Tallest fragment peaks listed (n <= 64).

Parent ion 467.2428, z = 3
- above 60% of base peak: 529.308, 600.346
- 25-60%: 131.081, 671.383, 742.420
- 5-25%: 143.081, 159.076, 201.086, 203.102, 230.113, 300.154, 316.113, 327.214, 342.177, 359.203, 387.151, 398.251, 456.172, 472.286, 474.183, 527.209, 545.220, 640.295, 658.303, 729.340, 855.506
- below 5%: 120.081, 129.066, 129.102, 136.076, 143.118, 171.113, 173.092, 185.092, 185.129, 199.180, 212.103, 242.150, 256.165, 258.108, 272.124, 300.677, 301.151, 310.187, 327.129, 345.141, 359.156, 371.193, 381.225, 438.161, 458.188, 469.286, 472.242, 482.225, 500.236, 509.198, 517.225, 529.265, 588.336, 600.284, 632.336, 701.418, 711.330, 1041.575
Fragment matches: 529.308 y5+ | 600.346 y6+ | 671.383 y7+ | 131.081 a2+ | 742.420 y8+ | 159.076 b2+ | 545.220 b6+ | 316.113 AED internal | 143.081 AA internal | 203.102 y2+ | 527.209 b6-H2O+ | 472.286 y4+ | 456.172 b5-H2O+ | 387.151 AAED internal | 658.303 b7+ | 327.214 GIR internal | 359.203 y3+ | 640.295 b7-H2O+ | 729.340 b8+ | 398.251 AGIR internal | 474.183 b5+ | 230.113 b3+ | 342.177 y3-NH3+ | 201.086 AE internal | 855.506 y9+ | 300.154 DAL internal | 185.129 AL internal | 143.118 GI-CO internal | 129.066 AG internal | 711.330 b8-H2O+ | 371.193 DALA internal | 359.156 b4+ | 173.092 AE-CO internal | 171.113 GI internal | 212.103 b3-H2O+ | 300.677 y6++ | 272.124 AAE internal | 1041.575 y11+ | 256.165 ALA internal | 517.225 a6+ | 242.150 AGI internal | 185.092 y2-H2O+
Match: SAAEDALAAAGIRPS - 0.99
Molecular formula: C58H98N18O22 | Theoretical neutral mass: 1398.7103 Da | Error: -2.7 ppm | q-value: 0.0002 | Protein: non-specific serine/threonine protein kinase (AXG93_2587s1380, A0A176WSA1) | Protein positions: 52-66 | Neutral mass: 1398.707 Da | Termini: one end was not made by the enzyme

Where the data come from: Source organism: Marchantia polymorpha. Digest: trypsin. The instrument in this experiment was Orbitrap Exploris 480; ions were fragmented by HCD.